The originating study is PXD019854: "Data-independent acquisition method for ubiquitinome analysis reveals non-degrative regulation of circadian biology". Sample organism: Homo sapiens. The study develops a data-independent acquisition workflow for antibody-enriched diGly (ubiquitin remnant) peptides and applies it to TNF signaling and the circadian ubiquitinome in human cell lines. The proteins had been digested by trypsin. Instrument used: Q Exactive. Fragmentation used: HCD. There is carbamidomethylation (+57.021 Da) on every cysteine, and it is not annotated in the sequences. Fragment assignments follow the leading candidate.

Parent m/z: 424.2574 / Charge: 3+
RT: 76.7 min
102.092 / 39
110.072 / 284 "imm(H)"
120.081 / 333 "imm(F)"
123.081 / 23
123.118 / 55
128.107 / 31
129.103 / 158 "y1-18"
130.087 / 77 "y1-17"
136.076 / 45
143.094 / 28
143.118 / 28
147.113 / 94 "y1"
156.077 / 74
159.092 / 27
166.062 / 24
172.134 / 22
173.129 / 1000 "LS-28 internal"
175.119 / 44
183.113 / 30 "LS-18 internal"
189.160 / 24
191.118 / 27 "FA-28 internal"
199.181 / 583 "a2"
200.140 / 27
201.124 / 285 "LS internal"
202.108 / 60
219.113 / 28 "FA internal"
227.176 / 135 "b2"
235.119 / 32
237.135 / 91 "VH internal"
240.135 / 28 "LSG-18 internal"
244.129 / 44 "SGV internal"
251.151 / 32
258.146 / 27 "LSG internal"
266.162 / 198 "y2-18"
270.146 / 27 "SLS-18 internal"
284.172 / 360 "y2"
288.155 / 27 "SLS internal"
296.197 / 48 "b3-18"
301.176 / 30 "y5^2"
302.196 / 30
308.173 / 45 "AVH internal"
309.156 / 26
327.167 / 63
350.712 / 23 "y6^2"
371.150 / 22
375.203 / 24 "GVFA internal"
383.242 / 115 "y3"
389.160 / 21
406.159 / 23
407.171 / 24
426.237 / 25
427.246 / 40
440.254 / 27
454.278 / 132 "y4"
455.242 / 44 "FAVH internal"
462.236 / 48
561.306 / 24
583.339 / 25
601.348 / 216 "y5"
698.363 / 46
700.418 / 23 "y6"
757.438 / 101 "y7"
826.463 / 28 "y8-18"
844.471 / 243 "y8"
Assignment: LLSLSGVFAVHK
ID confidence: firm
Formula: C60H99N15O15
Theoretical neutral mass: 1269.7445 Da
Precursor error: +4.6 ppm
Protein match: Pseudouridylate synthase TRUB1 (TRUB1, Q8WWH5)
Position in protein: 65-76
Taxon: Homo sapiens
Neutral mass: 1269.750 Da
Order not fixed by the main ion series: S3-L4